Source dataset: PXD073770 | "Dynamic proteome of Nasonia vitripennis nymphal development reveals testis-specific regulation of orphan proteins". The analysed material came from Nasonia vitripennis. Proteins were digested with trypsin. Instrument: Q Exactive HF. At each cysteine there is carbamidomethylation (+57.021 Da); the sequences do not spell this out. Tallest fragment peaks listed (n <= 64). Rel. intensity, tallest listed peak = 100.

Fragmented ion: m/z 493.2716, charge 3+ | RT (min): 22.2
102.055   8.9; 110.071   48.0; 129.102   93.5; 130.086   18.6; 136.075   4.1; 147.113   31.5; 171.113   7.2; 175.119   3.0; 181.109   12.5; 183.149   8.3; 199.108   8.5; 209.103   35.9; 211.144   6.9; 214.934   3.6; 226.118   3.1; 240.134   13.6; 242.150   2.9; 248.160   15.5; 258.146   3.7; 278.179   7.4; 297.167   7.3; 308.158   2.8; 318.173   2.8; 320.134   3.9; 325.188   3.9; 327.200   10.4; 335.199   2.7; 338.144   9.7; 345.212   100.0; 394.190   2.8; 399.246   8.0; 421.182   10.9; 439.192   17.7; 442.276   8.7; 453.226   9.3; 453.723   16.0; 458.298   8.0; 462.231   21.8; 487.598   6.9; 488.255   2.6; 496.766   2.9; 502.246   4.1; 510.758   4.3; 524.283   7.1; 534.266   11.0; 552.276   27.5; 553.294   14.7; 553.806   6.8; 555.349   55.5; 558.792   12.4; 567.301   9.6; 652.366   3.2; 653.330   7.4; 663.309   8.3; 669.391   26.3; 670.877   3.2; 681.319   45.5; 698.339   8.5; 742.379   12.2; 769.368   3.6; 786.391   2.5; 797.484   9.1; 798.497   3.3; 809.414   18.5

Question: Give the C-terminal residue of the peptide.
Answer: Lysine [K].

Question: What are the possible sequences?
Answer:
1. HAETLEKNPLPTK [confident]

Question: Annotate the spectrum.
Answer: 345.212 is y3 | 129.102 is y1-H2O | 555.349 is y5 | 110.071 is imm(H) | 681.319 is b6 | 209.103 is b2 | 147.113 is y1 | 552.276 is b5 | 669.391 is y6 | 462.231 is b8++ | 130.086 is y1-NH3 | 809.414 is b7 | 439.192 is b4 | 453.723 is b8-NH3++ | 248.160 is y2 | 240.134 is internal EK-H2O | 181.109 is a2 | 558.792 is b10-NH3++ | 534.266 is b5-H2O | 421.182 is b4-H2O | 327.200 is y3-H2O | 338.144 is b3 | 567.301 is b10++ | 453.226 is b8-H2O++ | 797.484 is y7 | 102.055 is imm(E) | 199.108 is internal PT | 663.309 is b6-H2O | 183.149 is internal PL-CO | 458.298 is y4 | 399.246 is y7++ | 278.179 is y5++ | 171.113 is internal PT-CO | 524.283 is a5 | 211.144 is internal PL | 487.598 is precursor-NH3+++ | 510.758 is b9++ | 502.246 is b9-NH3++ | 320.134 is b3-H2O | 325.188 is internal NPL | 258.146 is internal EK | 652.366 is y6-NH3 | 670.877 is y12++ | 335.199 is y6++